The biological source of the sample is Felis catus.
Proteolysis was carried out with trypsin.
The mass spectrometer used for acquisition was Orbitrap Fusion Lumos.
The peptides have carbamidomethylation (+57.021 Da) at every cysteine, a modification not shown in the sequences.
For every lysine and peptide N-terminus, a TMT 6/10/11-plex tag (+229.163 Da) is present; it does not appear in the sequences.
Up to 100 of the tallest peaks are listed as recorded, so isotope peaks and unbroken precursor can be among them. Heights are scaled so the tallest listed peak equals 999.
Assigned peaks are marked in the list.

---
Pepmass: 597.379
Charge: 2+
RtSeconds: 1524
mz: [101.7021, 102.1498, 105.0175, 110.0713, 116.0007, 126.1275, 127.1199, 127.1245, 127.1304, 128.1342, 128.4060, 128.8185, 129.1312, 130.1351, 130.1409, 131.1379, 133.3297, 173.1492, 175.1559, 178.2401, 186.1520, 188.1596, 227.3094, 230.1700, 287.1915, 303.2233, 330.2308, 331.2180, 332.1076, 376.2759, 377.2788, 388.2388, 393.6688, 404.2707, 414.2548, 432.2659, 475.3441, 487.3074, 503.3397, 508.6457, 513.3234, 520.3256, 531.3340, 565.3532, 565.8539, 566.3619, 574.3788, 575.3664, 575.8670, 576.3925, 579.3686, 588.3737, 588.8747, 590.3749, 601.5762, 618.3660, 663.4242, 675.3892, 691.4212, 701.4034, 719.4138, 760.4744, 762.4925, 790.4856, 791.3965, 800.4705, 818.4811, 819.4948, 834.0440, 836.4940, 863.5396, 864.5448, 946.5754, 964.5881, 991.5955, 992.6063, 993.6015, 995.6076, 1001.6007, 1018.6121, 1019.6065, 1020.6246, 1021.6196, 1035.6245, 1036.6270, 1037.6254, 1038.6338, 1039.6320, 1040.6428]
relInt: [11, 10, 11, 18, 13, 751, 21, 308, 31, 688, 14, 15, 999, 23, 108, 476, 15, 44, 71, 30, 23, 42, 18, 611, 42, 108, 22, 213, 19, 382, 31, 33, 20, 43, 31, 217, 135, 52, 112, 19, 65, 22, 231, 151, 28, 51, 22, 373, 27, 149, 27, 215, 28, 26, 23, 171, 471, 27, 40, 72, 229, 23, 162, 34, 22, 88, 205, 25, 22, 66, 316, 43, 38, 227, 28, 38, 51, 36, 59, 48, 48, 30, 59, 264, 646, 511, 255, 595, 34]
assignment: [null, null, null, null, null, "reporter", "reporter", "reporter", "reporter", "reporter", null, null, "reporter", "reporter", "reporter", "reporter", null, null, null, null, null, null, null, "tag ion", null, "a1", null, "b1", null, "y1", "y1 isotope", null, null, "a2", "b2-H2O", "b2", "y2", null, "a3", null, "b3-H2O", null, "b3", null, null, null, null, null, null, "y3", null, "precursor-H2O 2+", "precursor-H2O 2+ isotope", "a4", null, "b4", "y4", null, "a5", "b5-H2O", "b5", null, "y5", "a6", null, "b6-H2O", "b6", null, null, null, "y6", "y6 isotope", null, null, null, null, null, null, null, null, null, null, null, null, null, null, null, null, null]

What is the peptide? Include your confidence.
* TTVSTVK (prob. 0.99)

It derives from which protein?
Glutathione peroxidase (GPX3, A0ABI7YDU6), residues 201 to 207.

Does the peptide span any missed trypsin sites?
No missed cleavages.

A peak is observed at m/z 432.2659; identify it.
The peak at m/z 432.2659 is the ion b2, which here means the first 2 residues (TT), charge 1+.

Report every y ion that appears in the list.
y1, y2, y3, y4, y5 and y6.